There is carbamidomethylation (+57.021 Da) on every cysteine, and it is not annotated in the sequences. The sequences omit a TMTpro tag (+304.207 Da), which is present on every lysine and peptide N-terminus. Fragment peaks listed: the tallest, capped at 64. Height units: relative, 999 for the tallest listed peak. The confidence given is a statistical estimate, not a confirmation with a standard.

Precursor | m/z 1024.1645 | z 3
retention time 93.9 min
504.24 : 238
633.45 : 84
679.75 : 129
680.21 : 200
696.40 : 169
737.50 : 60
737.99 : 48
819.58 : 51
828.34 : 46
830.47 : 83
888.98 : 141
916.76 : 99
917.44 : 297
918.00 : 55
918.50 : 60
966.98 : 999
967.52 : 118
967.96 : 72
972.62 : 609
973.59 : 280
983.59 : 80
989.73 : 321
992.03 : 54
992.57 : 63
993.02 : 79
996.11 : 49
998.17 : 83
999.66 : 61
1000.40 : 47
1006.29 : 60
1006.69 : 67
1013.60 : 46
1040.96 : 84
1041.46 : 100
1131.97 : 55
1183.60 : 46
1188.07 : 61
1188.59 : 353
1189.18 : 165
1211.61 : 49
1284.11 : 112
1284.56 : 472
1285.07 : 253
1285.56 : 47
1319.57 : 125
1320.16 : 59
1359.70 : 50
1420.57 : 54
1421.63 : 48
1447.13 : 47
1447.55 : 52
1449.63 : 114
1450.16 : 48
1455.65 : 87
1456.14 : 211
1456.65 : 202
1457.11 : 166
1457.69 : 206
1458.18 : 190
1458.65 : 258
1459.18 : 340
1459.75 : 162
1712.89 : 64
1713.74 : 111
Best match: EFDLGFVVWAEDRENGPVSDGGSQR
Certainty: strong
Modified residues: only the fixed ones
Formula: C128[13C]7H201N35[15N]2O45
Monoisotopic mass: 3069.4753 Da
Precursor error: -1.2 ppm
Explained intensity: 20%
Protein: Nucleic acid/nucleotide deaminase of polymorphic system toxin (KY5_3319c, A0A291QA14)
Taxon: Streptomyces formicae
Precursor neutral mass: 3069.472 Da
Residues the ladder does not order: F2-D3, L4-F6, W9-E11, R13-E14, N15-D20, G21-R25
What each peak is: {"504.24": "y5+", "680.21": "y13++", "696.40": "b3+", "737.50": "y14++", "828.34": "y16-H2O++", "999.66": "b14++", "1013.60": "b6+", "1188.07": "y22++", "1211.61": "b8+", "1284.56": "b20++", "1319.57": "y24++", "1455.65": "y14-H2O+", "1456.65": "y14-NH3+", "1712.89": "b12+"}

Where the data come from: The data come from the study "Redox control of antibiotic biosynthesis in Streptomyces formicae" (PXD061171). The analysed material came from Streptomyces formicae. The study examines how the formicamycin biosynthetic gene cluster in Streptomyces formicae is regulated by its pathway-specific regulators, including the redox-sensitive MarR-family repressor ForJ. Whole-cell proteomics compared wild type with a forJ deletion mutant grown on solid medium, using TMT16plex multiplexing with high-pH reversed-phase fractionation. Sample conditions: material: whole-cell biomass; medium: SFM agar; time: 5 days growth. Proteolytic enzyme: trypsin. Note that the data were acquired on Orbitrap Eclipse with CID fragmentation. Low-resolution MS/MS; allow 0.5 m/z on fragment masses.